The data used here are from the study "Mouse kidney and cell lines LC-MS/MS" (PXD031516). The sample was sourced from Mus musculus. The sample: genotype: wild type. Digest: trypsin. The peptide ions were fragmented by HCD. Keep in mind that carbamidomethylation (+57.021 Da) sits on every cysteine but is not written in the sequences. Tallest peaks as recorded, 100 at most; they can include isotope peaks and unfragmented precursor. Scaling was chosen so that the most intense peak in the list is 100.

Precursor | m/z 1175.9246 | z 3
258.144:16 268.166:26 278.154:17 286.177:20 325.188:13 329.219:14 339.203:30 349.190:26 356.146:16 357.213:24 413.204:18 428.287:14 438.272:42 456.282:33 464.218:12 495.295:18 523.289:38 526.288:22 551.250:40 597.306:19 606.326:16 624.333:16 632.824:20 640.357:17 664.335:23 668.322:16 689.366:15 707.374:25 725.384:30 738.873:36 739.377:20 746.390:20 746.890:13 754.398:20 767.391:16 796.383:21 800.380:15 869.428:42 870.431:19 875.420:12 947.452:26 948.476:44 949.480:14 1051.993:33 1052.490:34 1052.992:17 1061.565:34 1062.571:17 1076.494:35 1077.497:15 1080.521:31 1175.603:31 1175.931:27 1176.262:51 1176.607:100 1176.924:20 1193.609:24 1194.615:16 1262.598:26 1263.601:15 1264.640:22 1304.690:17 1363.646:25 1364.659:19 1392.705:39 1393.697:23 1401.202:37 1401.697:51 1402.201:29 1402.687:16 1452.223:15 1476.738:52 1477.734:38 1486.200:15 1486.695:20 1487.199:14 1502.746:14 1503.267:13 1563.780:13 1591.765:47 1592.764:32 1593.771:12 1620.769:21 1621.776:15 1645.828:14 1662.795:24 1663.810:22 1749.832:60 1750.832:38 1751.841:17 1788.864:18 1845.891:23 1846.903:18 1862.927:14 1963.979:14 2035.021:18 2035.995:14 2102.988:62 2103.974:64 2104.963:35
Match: VVSIGVPVSELLDDPCGPAGSLTSVEFCGGTHLR (0.90)
Modified residues: only the fixed ones
Error: +6.8 ppm
Explained intensity: 38%
Cleavages seen: 15 of 33
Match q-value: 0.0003
Protein match: Alanine--tRNA ligase, cytoplasmic (Aars1, Q8BGQ7)
Species: Mus musculus
Precursor neutral mass: 3524.752 Da
Stretches of unproven order: V1-S3, I4-G5, P7-D14, P15-C16, P18-A19, S24-V25, G29-R34
Explained peaks: 258.144 is int(SIG); 268.166 is b3-H2O; 286.177 is b3; 357.213 is int(VSIG); 413.204 is int(PVSE); 428.287 is a5; 438.272 is b5-H2O; 456.282 is b5; 526.288 is int(PVSEL); 640.357 is y6; 738.873 is y13²⁺; 739.377 is y13²⁺ isotope; 800.380 is y7; 947.452 is y8; 1051.993 is y20²⁺; 1052.490 is y20²⁺ isotope; 1052.992 is y20²⁺ 2nd isotope; 1076.494 is y9; 1077.497 is y9 isotope; 1262.598 is y11; 1263.601 is y11 isotope; 1363.646 is y12; 1364.659 is y12 isotope; 1476.738 is y13; 1477.734 is y13 isotope; 1486.200 is y28²⁺; 1486.695 is y28²⁺ isotope; 1487.199 is y28²⁺ 2nd isotope; 1563.780 is y14; 1620.769 is y15; 1621.776 is y15 isotope; 1788.864 is y17; 1845.891 is y18; 1846.903 is y18 isotope; 2102.988 is y20; 2103.974 is y20 isotope; 2104.963 is y20 2nd isotope